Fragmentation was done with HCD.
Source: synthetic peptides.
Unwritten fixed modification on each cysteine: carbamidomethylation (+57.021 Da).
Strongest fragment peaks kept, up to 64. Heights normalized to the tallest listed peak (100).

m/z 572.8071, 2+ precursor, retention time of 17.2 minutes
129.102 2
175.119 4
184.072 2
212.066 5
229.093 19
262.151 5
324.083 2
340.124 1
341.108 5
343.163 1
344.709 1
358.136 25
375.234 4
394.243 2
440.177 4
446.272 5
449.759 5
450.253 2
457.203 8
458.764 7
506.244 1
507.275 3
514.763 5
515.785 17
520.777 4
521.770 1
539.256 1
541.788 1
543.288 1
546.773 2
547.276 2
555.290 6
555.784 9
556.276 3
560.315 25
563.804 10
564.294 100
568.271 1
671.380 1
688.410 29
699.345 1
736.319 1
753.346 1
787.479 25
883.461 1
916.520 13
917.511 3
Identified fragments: 175.119 y1 +R; 262.151 y2 +S; 375.234 y3 +L; 446.272 y4 +A; 560.315 y5 +N; 688.410 y6 +K; 344.709 y6²⁺; 787.479 y7 +V; 394.243 y7²⁺; 916.520 y8 +E; 458.764 y8²⁺; 515.785 y9²⁺ +N; 229.093 b2 +NN; 358.136 b3 +E; 457.203 b4 +V; 699.345 b6 +KN; 883.461 b8 +AL; 543.288 y5-NH3; 671.380 y6-NH3; 449.759 y8-H2O²⁺; 450.253 y8-NH3²⁺; 507.275 y9-NH3²⁺; 212.066 b2-NH3; 340.124 b3-H2O; 341.108 b3-NH3; 440.177 b4-NH3; 568.271 b5-NH3; 753.346 b7-NH3; 563.804 prec-H2O²⁺; 564.294 prec-NH3²⁺; 343.163 int. NEV
Sequence: NNEVKNALSR
Confidence: 0.99
Could also be: none found
Elemental formula: C46H81N17O17
Theoretical neutral mass: 1143.5996 Da
Intensity explained: 88%
Bonds covered: 9 of 9
Residues whose order the peaks leave open: none